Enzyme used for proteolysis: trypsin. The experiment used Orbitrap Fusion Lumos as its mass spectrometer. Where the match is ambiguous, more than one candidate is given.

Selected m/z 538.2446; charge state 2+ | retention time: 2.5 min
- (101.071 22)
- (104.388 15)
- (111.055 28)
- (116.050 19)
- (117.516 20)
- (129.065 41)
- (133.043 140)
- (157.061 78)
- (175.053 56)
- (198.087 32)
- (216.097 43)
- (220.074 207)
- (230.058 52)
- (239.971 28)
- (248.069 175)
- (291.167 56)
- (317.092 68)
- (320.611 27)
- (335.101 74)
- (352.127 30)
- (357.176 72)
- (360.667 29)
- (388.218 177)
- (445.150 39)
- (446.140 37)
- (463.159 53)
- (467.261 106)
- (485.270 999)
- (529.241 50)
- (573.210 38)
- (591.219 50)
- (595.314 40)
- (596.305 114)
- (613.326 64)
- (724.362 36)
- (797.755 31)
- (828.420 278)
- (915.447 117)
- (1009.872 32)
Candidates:
* C[Carbamidomethyl]SSQQPPGSK | secure, 99%
Mods: carbamidomethylation on C1; Molecular formula: C42H70N14O17S; Calculated monoisotopic mass: 1074.4764 Da; Mass error: -1.6 ppm; Cleavages seen: 7 of 9; Measured neutral mass: 1074.475 Da
Interpreted peaks:
- Q immonium, 101.071
- a1, 133.043
- internal SQ-H2O, 198.087
- internal SQ, 216.097
- a2, 220.074
- b2-H2O, 230.058
- b2, 248.069
- y3, 291.167
- b3-H2O, 317.092
- b3, 335.101
- y4, 388.218
- b4-H2O, 445.150
- b4, 463.159
- y5-H2O, 467.261
- y5, 485.270
- prec-H2O++, 529.241
- b5-H2O, 573.210
- b5, 591.219
- y6-H2O, 595.314
- y6-NH3, 596.305
- y6, 613.326
- y7-NH3, 724.362
- y8, 828.420
- y9, 915.447